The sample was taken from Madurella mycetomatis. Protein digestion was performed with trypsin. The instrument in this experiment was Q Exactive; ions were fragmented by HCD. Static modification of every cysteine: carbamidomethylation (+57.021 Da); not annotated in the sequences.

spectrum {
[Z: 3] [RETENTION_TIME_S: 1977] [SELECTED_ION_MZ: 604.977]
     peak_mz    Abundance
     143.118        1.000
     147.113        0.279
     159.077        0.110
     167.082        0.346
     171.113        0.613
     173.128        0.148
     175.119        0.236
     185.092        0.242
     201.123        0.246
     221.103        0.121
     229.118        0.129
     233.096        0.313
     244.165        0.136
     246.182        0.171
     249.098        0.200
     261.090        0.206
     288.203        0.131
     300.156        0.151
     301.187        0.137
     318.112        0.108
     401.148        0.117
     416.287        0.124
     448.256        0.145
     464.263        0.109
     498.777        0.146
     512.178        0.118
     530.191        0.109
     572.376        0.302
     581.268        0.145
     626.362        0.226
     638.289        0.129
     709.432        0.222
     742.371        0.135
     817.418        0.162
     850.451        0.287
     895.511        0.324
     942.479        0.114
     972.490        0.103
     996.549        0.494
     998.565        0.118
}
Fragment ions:
ion	m/z
y(1)+	147.11
y(2)+	246.18
y(4)+	416.29
y(6)+	572.38
y(7)+	709.43
y(9)+	895.51
y(9)++	448.26
y(10)+	996.55
y(10)++	498.78
b(2)+	171.11
b(3)+	300.16
a(2)+	143.12
GT internal	159.08
TV-CO internal	173.13
TV internal	201.12
VE internal	229.12
EM-CO internal	233.10
EM internal	261.09
MEG internal	318.11
Sequence: AVEMEGTVTGEHGVGLVK
Estimated probability: 99%
PTMs: none | Elemental formula: C77H129N21O27S | Calculated mass: 1811.9087 Da | Matched intensity: 60% | Backbone bonds with an ion: 9 of 17 | From protein: D-lactate dehydrogenase (cytochrome) (MMYC01_208173, A0A175VVR3) | Protein positions: 543-560 | Organism: Madurella mycetomatis | Precursor neutral mass: 1811.909 Da